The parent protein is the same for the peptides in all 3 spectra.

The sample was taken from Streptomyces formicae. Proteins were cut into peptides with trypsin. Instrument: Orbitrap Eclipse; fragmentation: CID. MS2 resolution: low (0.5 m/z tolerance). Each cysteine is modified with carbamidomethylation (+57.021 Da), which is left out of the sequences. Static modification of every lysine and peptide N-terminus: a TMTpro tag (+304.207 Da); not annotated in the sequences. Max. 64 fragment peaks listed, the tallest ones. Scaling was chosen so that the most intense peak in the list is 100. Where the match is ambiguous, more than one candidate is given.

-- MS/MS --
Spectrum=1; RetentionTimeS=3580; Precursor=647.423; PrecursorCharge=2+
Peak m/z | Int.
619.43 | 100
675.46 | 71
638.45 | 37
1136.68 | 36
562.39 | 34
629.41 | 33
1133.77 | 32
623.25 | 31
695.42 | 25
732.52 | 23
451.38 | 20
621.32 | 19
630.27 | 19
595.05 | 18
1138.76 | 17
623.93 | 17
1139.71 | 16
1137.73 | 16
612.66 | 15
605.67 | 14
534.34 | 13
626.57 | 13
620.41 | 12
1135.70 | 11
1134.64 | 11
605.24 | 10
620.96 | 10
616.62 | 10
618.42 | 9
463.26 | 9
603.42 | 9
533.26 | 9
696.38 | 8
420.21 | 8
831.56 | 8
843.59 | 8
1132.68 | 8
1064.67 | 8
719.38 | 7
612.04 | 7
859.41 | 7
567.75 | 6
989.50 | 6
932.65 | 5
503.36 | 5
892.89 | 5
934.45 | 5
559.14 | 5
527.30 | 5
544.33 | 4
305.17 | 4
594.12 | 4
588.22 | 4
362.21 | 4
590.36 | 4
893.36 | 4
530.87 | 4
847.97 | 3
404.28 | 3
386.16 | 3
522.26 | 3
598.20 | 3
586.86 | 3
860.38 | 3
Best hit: GTVLPAK - secure, 99%
Ion assignments: y1 = 451.38 | y2 = 522.26 | y3 = 619.43 | y4 = 732.52 | y5 = 831.56 | y6 = 932.65 | b1 = 362.21 | b2 = 463.26 | b3 = 562.39 | b4 = 675.46 | b6 = 843.59 | b3-H2O = 544.33 | a3 = 534.34 | parent-H2O++ = 638.45 | y3 iso1 = 620.41

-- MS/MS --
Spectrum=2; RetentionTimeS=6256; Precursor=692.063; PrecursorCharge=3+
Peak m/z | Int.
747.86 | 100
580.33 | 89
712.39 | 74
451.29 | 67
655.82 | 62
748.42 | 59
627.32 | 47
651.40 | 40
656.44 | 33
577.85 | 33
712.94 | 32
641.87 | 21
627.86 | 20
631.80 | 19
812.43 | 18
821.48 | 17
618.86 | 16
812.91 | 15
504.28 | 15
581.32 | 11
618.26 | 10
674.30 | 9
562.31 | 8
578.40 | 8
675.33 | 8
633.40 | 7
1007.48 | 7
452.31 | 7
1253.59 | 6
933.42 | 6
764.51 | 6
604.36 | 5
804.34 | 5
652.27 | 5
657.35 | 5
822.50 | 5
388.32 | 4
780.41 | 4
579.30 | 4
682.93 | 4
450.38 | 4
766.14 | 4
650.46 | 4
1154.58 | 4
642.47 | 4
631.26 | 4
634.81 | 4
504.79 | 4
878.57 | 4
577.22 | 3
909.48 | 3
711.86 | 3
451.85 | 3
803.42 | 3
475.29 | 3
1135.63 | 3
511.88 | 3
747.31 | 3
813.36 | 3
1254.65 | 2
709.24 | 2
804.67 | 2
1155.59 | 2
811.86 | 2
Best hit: AM[+15.9949]ELLEFVGLAEK - secure, 99%
Ion assignments: y1 = 451.29 | y2 = 580.33 | y3 = 651.40 | y4 = 764.51 | y5 = 821.48 | y10++ = 711.86 | b5 = 878.57 | b6 = 1007.48 | b6++ = 504.28 | b7 = 1154.58 | b7++ = 577.85 | b8 = 1253.59 | b8++ = 627.32 | b11++ = 747.86 | b12++ = 812.43 | y2-H2O = 562.31 | y3-H2O = 633.40 | b8-H2O++ = 618.26 | b9++ or y9++ = 655.82 | y2 iso1 = 581.32 | y5 iso1 = 822.50 | b7 iso1 = 1155.59 | b8 iso1 = 1254.65

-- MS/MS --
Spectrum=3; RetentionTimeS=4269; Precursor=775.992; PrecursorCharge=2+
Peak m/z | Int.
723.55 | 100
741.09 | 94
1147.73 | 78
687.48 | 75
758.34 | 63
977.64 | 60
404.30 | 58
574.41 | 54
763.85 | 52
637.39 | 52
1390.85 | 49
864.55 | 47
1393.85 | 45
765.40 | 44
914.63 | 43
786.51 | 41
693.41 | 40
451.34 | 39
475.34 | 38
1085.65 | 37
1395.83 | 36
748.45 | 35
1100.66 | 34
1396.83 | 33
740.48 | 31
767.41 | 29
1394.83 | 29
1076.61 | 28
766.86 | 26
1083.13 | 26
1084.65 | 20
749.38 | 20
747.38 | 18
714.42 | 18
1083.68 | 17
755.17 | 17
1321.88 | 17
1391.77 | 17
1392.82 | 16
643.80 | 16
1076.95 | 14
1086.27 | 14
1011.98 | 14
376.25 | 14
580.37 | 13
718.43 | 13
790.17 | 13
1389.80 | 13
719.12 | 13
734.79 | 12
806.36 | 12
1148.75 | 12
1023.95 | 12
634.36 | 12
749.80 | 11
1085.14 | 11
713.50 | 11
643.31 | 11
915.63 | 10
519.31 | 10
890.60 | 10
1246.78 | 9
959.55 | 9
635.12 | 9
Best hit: VAVLVQGEK - secure, 99%
Ion assignments: y1 = 451.34 | y2 = 580.37 | y3 = 637.39 | y4 = 765.40 | y5 = 864.55 | y6 = 977.64 | y7 = 1076.61 | y8 = 1147.73 | b1 = 404.30 | b2 = 475.34 | b3 = 574.41 | b4 = 687.48 | b5 = 786.51 | b6 = 914.63 | b8 = 1100.66 | b8-NH3 = 1083.68 | a1 = 376.25 | parent-H2O++ = 766.86 | b6 iso1 = 915.63 | y8 iso1 = 1148.75

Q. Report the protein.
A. Branched-chain amino acid transport ATP-binding protein LivG (KY5_1967, A0A291Q666).

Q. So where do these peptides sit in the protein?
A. GTVLPAK (81-87), AMELLEFVGLAEK (148-160), VAVLVQGEK (237-245).

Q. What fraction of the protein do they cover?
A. 29 of 273 residues, which is 11%.